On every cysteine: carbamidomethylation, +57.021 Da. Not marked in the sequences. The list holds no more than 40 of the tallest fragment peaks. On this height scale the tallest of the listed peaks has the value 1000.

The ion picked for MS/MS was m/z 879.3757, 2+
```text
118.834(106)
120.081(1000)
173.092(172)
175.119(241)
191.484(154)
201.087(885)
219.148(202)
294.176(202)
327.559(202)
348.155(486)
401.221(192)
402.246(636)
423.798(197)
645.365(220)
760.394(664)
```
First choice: EAFVEM(ox)CDDKDVQR
Estimated probability: 0.90
Modifications: oxidation on M6; Molecular formula: C71H112N20O28S2; Calculated monoisotopic mass: 1756.7396 Da; Precursor error: -1.6 ppm; Share of listed intensity explained: 77%; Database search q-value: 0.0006; Source protein: Geranylgeranyl reductase (Synpcc7942_0385, Q31RA2); Taxon: Synechococcus elongatus; Precursor neutral mass: 1756.737 Da; Order taken from the database: E1-A2, V4-D8, K10-D11, V12-Q13
Fragment annotation:
| m/z | ion |
|---|---|
| 175.119 | y1 |
| 402.246 | y3 |
| 645.365 | y5 |
| 760.394 | y6 |
| 201.087 | b2 |
| 348.155 | b3 |
| 173.092 | a2 |
| 120.081 | imm(F) |

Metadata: The sample material stems from Synechococcus elongatus PCC 7942 = FACHB-805. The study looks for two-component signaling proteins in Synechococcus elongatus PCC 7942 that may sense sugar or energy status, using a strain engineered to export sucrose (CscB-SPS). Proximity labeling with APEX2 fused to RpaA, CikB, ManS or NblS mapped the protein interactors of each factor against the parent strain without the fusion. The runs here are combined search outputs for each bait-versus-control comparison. Experimental condition: strain: PCC 7942; material: cells; genotype: sucrose export strain (CscB-SPS); extract: streptavidin-enriched biotinylated proteins; comparison: RpaA-APEX2 bait versus parent strain without fusion. Enzymatic digestion was performed using trypsin. Tandem mass spectra were obtained on Q Exactive. Multiply charged fragments may be listed at their singly charged m/z, since the data were charge-deconvoluted.